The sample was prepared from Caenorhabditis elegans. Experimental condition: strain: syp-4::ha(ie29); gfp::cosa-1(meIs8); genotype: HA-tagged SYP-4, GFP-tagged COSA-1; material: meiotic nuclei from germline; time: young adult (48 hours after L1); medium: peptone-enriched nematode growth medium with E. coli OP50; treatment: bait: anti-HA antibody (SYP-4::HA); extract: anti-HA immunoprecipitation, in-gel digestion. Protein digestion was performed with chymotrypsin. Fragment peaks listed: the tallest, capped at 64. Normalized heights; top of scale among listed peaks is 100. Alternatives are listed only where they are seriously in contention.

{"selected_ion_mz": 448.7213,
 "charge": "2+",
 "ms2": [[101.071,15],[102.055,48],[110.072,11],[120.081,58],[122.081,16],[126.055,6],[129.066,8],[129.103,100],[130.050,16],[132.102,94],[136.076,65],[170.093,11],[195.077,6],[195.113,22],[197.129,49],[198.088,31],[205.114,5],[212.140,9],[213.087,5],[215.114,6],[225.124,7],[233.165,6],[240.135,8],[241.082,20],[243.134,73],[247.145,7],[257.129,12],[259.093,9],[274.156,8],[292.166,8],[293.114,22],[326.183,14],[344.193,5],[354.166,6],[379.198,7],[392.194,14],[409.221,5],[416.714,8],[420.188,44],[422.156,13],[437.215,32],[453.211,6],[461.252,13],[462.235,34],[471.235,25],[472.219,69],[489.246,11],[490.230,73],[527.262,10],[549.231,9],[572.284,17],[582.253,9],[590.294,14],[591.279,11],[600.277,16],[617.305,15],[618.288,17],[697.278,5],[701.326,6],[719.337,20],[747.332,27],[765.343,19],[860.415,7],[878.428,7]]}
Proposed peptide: no reliable match
Precursor neutral mass: 895.428 Da